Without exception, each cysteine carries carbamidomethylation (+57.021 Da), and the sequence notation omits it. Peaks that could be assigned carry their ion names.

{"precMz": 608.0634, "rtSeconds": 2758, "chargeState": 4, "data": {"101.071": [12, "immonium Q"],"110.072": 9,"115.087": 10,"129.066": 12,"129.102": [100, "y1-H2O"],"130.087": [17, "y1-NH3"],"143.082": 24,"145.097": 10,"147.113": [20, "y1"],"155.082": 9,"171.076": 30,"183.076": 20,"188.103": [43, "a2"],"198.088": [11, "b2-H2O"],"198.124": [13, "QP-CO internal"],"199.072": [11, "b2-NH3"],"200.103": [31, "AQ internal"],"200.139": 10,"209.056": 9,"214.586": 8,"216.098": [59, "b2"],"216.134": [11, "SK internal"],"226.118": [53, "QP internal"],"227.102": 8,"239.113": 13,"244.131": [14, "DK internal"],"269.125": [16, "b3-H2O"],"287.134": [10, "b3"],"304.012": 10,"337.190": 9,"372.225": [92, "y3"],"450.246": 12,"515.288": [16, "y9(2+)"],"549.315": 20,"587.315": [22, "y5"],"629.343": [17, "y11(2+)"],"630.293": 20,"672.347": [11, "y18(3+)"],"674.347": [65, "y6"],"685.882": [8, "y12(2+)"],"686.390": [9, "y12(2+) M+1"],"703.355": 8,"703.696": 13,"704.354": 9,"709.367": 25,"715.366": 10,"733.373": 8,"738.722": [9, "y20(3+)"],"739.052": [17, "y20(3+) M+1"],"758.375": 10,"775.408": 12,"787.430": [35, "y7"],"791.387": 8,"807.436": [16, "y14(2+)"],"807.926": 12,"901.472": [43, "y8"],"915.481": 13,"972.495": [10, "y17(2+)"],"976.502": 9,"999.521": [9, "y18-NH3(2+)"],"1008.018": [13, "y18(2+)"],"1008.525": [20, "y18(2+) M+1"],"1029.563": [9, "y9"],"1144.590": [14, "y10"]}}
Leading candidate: NTAQADSKNELLDKNLSSQPQK
Confidence: 0.99
Formula: C100H169N31O39 | Monoisotopic mass: 2428.2194 Da | Precursor mass error: +2.1 ppm | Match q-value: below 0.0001 | From protein: Uncharacterized protein (HCBAA847_1766, A0AAI8MPG8) | Location: 81-102
Probable second peptide in the scan: HQAIVPEVANDPQENENDKASK [z=4] - b4 450.246, b5 549.315, b7 775.408, y7 791.387

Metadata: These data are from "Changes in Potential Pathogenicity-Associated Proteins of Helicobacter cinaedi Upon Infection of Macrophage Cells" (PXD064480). The material is from Helicobacter cinaedi CCUG 18818 = ATCC BAA-847. Sample details: strain: ATCC BAA-847. The proteins underwent trypsin digestion. Analysis was carried out on Q Exactive HF.